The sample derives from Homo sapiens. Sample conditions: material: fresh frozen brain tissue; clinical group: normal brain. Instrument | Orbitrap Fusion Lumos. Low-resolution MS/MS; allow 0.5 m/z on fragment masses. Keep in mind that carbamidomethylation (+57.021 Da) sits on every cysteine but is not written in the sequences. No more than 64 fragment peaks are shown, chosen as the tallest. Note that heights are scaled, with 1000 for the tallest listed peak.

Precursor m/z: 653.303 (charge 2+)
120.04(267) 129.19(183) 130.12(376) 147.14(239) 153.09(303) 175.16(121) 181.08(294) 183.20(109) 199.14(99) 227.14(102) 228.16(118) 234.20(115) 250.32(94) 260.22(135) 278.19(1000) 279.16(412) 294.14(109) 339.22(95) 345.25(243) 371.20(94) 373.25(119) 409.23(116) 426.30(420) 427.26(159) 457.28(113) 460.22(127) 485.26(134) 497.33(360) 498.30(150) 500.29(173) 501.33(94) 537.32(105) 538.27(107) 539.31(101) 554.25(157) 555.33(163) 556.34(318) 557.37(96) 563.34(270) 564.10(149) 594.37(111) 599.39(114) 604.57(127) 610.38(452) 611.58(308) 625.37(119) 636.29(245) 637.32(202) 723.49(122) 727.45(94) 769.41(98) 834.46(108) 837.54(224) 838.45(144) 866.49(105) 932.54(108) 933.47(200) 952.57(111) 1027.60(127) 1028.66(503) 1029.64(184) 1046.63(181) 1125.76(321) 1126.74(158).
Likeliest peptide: unassigned
Observed mass: 1304.591 Da